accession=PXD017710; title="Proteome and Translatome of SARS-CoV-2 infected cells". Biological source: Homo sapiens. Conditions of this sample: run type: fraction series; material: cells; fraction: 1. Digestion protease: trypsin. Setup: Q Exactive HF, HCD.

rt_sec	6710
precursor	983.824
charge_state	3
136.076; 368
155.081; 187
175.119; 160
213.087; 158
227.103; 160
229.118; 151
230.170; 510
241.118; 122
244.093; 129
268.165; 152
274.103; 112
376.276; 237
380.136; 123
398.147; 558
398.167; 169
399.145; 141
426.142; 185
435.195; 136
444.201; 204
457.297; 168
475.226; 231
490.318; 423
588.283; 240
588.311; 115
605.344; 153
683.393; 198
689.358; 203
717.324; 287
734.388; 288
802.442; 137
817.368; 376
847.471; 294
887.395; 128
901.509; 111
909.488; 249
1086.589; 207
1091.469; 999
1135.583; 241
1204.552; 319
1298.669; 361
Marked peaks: y(1)+ at 376.276, y(2)+ at 490.318, y(3)+ at 605.344, y(4)+ at 734.388, y(5)+ at 847.471, b(3)+ at 588.283, b(4)+ at 717.324, b(8)+ at 1091.469, b(9)+ at 1204.552, b(6)-H2O+ at 887.395, int. SAD at 274.103, intact tag at 230.170
Suggested sequence: (tmt)-NEDETSADLVETINENVIEDNK(tmt) - 90%
PTMs: a TMT 6/10/11-plex tag on the N-terminus and a TMT 6/10/11-plex tag on K22
Elemental formula: C117[13C]8H203N29[15N]2O50
Monoisotopic mass: 2948.4504 Da
Backbone bonds with an ion: 9 of 21